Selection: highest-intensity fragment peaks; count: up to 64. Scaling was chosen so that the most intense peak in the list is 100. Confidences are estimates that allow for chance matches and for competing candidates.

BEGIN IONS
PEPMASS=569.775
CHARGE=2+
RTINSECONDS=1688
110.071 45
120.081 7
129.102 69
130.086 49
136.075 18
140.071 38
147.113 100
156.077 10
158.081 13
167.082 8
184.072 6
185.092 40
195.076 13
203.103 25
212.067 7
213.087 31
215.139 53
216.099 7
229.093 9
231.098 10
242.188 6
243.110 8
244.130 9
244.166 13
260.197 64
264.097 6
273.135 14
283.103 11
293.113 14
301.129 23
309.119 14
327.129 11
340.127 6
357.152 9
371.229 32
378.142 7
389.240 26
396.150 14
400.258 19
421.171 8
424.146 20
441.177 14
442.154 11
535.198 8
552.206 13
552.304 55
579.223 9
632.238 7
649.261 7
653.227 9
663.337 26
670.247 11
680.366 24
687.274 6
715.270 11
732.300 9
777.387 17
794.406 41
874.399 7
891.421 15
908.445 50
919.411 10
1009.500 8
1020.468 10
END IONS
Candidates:
#1 ETNNQYEIK (prob. 0.99)
Modified residues: none; Matched intensity: 59%; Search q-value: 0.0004; Order taken from the database: none
What each peak is:
* 147.113 = y1
* 260.197 = y2
* 389.240 = y3
* 552.304 = y4
* 680.366 = y5
* 794.406 = y6
* 908.445 = y7
* 1009.500 = y8
* 231.098 = b2
* 129.102 = y1-H2O
* 130.086 = y1-NH3
* 242.188 = y2-H2O
* 371.229 = y3-H2O
* 663.337 = y5-NH3
* 891.421 = y7-NH3
* 213.087 = b2-H2O
* 327.129 = b3-H2O
* 441.177 = b4-H2O
* 442.154 = b4-NH3
* 732.300 = b6-H2O
* 203.103 = a2
* 216.099 = int. TN
* 229.093 = int. NN
* 243.110 = int. NQ
* 293.113 = int. YE
* 357.152 = int. NNQ
* 421.171 = int. QYE
* 136.075 = Y immonium

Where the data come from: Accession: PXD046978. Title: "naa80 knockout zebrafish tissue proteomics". Sampled organism(s): Danio rerio. Zebrafish carrying CRISPR knockout alleles of naa80, the actin N-terminal acetyltransferase, were used to test whether Naa80 acetylates actins in vivo. Skeletal muscle, heart and gut from wild-type, heterozygous and homozygous (two allele) adult fish were analysed by shotgun proteomics to read actin N-terminal acetylation status. Digestion of the proteins employed trypsin. Mass spectrometer: Orbitrap Exploris 480. Fragmentation method: HCD.